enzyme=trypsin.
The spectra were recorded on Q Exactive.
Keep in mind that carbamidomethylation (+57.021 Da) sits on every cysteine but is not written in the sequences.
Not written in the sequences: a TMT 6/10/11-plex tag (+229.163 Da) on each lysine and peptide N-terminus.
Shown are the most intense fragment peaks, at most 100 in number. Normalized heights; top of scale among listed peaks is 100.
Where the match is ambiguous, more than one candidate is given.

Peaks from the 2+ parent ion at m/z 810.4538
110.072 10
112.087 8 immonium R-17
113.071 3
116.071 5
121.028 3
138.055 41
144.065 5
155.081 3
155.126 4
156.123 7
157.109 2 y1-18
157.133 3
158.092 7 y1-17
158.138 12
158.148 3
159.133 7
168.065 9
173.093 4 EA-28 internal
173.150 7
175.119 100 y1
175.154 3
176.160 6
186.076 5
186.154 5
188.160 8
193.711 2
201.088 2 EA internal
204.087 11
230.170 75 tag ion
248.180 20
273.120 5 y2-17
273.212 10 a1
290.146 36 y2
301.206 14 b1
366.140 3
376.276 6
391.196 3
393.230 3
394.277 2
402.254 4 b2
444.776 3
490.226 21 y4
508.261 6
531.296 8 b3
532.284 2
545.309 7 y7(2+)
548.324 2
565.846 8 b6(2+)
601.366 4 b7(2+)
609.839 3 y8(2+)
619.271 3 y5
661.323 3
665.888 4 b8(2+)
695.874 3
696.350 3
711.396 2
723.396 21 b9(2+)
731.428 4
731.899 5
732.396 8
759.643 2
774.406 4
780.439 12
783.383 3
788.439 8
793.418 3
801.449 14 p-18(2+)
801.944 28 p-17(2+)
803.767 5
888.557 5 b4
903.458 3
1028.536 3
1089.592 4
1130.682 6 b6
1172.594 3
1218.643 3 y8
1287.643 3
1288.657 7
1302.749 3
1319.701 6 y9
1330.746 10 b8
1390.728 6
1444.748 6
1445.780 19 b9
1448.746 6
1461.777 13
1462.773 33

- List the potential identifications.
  {"ATEKLEAEDR": "99%"}